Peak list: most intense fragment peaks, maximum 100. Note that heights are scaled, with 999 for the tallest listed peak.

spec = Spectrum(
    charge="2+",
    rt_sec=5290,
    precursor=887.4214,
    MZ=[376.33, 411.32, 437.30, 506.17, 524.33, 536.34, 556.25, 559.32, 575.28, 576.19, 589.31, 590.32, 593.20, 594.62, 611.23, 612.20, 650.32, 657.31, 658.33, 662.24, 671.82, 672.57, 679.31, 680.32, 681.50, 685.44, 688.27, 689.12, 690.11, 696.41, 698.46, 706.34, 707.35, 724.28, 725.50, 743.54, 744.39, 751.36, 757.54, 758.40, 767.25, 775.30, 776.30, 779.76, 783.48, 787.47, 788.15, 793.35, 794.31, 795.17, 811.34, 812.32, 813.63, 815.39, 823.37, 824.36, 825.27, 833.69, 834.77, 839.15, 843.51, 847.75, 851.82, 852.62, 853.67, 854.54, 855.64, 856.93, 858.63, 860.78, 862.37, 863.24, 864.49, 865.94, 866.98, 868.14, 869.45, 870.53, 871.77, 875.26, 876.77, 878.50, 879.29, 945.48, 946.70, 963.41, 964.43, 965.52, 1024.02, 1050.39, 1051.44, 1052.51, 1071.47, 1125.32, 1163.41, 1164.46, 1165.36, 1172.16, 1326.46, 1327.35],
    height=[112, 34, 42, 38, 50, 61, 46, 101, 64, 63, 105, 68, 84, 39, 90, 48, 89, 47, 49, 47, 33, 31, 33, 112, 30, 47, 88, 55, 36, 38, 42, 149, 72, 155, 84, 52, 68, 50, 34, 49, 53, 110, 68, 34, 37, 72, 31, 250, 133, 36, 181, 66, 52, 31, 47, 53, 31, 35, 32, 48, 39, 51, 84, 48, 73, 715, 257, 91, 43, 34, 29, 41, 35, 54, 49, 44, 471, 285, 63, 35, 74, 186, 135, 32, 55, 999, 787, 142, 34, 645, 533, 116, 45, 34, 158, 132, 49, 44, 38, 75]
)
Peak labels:
- 376.33: y1
- 536.34: y2
- 593.20: b5-H2O
- 611.23: b5
- 612.20: b5 13C
- 650.32: y3
- 706.34: b6-H2O
- 707.35: b6-H2O 13C
- 724.28: b6
- 751.36: y4
- 793.35: b7-H2O
- 794.31: b7-H2O 13C
- 811.34: b7
- 812.32: b7 13C
- 878.50: parent-H2O^2+
- 945.48: y6-H2O
- 963.41: y6
- 964.43: y6 13C
- 1050.39: y7
- 1051.44: y7 13C
- 1163.41: y8
- 1164.46: y8 13C
Hits:
1. LSSC(cam)YLSPDTNC(cam)K(tmt) (near certain, 99%)
Formula: C71[13C]4H121N18[15N]O26S2
Intensity explained: 46%
Backbone bonds with an ion: 7 of 12
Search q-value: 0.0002
Source protein: CD109 antigen (Cd109, Q8R422)
Position in protein: 1401-1413
Measured neutral mass: 1772.828 Da

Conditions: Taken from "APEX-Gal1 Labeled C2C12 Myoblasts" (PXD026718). This one is from Mus musculus. Experimental condition: strain: C2C12; material: myoblast cells; treatment: APEX-galectin-1 proximity labeling; extract: streptavidin enrichment of biotinylated proteins. Proteolytic enzyme: trypsin. Tandem mass spectra were obtained on Orbitrap Fusion by means of CID fragmentation. Expect fragment mass errors of up to 0.5 m/z.